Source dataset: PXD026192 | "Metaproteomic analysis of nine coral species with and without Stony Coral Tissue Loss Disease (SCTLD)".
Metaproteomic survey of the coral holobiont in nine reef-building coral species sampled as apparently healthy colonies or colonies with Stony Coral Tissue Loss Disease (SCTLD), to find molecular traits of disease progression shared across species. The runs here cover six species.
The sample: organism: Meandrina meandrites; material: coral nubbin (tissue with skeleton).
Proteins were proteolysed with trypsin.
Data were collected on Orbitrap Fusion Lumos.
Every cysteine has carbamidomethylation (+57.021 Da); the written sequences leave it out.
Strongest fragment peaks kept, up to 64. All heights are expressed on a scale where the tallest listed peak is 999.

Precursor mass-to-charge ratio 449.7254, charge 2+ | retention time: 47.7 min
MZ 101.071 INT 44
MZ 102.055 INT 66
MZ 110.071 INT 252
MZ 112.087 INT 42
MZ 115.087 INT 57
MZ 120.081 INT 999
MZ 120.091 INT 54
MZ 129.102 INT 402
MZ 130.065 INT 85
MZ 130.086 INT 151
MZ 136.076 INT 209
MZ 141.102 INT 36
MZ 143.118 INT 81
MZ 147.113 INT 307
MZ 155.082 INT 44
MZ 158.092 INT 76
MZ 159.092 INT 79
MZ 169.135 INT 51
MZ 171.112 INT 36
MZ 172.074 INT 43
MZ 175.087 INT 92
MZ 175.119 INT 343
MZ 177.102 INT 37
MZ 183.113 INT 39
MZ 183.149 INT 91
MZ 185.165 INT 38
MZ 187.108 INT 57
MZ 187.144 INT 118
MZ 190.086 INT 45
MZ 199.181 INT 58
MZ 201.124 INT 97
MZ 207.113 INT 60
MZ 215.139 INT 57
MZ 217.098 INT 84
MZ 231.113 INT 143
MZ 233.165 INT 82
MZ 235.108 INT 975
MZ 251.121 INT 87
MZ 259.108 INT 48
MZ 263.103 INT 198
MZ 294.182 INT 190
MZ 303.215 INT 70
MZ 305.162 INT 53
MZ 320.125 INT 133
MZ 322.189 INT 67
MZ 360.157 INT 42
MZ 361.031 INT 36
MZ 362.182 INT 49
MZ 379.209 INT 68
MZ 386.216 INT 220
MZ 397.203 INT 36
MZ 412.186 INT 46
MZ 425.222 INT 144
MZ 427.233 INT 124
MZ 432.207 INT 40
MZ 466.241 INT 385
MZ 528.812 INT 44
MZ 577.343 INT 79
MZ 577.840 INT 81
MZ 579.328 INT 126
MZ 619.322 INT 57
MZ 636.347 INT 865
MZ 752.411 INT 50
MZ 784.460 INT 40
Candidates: {"DFGISGFR": "possible", "DFGLSGFR": "possible"}
The sequence fits with Ile and with Leu.
Marked peaks (first sequence):
175.12: y1
322.19: y2
379.21: y3
466.24: y4
579.33: y5
636.35: y6
263.10: b2
320.13: b3
158.09: y1-NH3
305.16: y2-NH3
362.18: y3-NH3
619.32: y6-NH3
235.11: a2
143.12: int(GI-CO)
171.11: int(GI)
183.11: int(IS-H2O)
201.12: int(IS)
112.09: imm. R-NH3
120.08: imm. F